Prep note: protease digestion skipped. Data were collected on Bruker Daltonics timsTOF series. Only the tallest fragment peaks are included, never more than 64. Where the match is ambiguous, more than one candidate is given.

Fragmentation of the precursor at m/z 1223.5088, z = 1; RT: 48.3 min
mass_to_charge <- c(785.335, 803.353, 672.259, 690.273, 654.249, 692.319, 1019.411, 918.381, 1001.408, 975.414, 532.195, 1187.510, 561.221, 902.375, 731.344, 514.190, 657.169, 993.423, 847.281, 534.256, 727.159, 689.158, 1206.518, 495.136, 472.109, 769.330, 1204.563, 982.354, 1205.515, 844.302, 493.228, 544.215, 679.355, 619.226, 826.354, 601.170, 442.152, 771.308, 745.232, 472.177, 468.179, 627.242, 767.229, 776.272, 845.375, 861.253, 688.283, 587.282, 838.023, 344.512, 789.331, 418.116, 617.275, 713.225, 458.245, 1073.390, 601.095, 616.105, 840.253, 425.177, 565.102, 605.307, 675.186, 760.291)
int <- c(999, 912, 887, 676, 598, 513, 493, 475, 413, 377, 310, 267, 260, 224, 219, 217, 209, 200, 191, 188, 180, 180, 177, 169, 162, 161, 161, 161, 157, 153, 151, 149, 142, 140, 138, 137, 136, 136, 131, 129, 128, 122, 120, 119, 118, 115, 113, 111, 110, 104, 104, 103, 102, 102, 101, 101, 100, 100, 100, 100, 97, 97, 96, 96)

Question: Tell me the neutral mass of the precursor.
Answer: 1222.502 Da, i.e. (m/z − 1.00728) × 1.

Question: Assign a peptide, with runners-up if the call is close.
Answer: ETWDSAIDTW, probability 0.99

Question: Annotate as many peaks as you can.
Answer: b4 at 532.195, y4 at 534.256, y5-H2O at 587.282, y5 at 605.307, b5 at 619.226, b6-H2O at 672.259, b6 at 690.273, y6 at 692.319, b7-H2O at 785.335, y7-H2O at 789.331, b7 at 803.353, b8 at 918.381, y8-H2O at 975.414, y8 at 993.423, b9-H2O at 1001.408, b9 at 1019.411, p-H2O at 1205.515, p-NH3 at 1206.518

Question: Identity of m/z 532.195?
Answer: Identity of m/z 532.195: b4 - the first 4 residues (ETWD), charge 1+.

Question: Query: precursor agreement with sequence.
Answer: Theory gives m/z 1223.5215; the error is then -10.4 ppm.